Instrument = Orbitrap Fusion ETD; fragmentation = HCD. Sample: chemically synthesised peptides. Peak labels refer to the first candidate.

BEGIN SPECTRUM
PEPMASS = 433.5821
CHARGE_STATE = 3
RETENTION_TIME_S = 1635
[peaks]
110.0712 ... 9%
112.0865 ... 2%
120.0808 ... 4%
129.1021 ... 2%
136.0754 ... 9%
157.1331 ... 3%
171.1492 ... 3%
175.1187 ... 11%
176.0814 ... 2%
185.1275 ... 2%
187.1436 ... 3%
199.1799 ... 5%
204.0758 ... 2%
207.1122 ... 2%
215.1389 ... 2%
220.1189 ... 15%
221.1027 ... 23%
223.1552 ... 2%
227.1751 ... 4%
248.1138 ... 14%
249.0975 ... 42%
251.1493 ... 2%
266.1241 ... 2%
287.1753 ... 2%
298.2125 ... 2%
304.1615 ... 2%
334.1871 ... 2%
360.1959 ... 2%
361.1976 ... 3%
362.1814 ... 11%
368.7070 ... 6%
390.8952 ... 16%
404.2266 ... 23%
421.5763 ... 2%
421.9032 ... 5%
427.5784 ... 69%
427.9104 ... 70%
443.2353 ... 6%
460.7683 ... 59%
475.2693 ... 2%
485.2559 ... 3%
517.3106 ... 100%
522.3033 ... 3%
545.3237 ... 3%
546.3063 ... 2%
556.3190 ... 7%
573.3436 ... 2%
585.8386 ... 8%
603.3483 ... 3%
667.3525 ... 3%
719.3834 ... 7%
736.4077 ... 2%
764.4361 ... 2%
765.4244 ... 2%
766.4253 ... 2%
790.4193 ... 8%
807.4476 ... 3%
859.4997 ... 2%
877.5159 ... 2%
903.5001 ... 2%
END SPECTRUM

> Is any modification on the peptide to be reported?
No, nothing to report.

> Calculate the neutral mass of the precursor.
Take the m/z, subtract 1.00728, multiply what remains by 3, and you get 1297.724 Da.

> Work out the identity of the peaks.
110.0712: imm(H)
112.0865: imm(R-NH3)
136.0754: imm(Y)
157.1331: int. LA-CO
175.1187: y1
185.1275: int. LA
199.1799: int. LL-CO
223.1552: int. HL-CO
227.1751: int. LL
248.1138: b2-H2O
249.0975: b2-NH3
251.1493: int. HL
266.1241: b2
287.1753: y4 2+
298.2125: int. LLA
304.1615: y2
360.1959: y5-NH3 2+
361.1976: b3-H2O
362.1814: b3-NH3
368.7070: y5 2+
390.8952: y9 3+
404.2266: y6 2+
427.5784: p-H2O 3+
427.9104: p-NH3 3+
443.2353: y3-NH3
460.7683: y7 2+
475.2693: b4-NH3
517.3106: y8 2+
545.3237: b5-H2O
546.3063: b5-NH3
556.3190: y4-NH3
573.3436: y4
585.8386: y9 2+
719.3834: y5-NH3
736.4077: y5
790.4193: y6-NH3
807.4476: y6
903.5001: y7-NH3

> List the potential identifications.
* QHLLAYLRER 0.99